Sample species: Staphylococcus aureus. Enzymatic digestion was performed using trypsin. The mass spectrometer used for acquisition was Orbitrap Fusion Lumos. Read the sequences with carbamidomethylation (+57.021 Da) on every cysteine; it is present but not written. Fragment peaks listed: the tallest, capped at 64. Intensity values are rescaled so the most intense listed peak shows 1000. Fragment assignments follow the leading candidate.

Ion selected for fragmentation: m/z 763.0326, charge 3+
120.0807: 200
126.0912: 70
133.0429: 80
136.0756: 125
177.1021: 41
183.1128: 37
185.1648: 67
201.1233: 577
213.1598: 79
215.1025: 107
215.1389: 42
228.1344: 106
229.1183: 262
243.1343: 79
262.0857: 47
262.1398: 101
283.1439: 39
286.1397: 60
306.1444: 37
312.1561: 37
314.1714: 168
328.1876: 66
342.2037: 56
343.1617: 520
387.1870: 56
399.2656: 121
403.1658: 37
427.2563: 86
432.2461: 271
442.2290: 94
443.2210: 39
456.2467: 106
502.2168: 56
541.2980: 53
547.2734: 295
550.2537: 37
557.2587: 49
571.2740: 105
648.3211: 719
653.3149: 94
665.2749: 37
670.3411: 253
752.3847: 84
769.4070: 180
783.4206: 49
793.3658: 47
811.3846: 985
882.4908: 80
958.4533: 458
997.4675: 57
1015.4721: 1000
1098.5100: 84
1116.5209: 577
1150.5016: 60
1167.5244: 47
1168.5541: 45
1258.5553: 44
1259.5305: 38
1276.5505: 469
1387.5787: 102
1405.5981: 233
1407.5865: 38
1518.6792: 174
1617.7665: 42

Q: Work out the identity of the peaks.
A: 262.14 [y2] | 432.25 [y3] | 547.27 [y4] | 648.32 [y5] | 811.38 [y6] | 958.45 [y7] | 1015.47 [y8] | 1116.52 [y9] | 1276.55 [y10] | 1405.60 [y11] | 1518.68 [y12] | 229.12 [b2] | 343.16 [b3] | 456.25 [b4] | 571.27 [b5] | 670.34 [b6] | 769.41 [b7] | 882.49 [b8] | 997.47 [y8-H2O] | 1098.51 [y9-H2O] | 550.25 [y9-NH3 2+] | 1259.53 [y10-NH3] | 1387.58 [y11-H2O] | 653.31 [b6-NH3] | 752.38 [b7-NH3] | 201.12 [a2] | 185.16 [int. VL-CO] | 213.16 [int. VL] | 215.10 [int. DV] | 215.14 [int. LE-CO] | 228.13 [int. LN] | 243.13 [int. LE] | 262.09 [int. CT] | 286.14 [int. DK(ac)] | 306.14 [int. TGF] | 314.17 [int. DVV] | 328.19 [int. IDV] | 342.20 [int. VLE] | 387.19 [int. TDK(ac)] | 403.17 [int. LEC] | 427.26 [int. IDVV] | 442.23 [int. NIDV] | 502.22 [int. TDK(ac)D] | 120.08 [Imm-F] | 126.09 [Imm-K(ac)-NH3] | 133.04 [Imm-C(cam)] | 136.08 [Imm-Y]

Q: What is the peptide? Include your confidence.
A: DLNIDVVLECTGFYTDK(ac)DK
Certainty: highly likely, 90%

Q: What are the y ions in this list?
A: y2, y3, y4, y5, y6, y7, y8, y9, y10, y11 and y12.

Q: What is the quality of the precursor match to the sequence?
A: From the calculated m/z, 763.0315, an error of +1.5 ppm follows.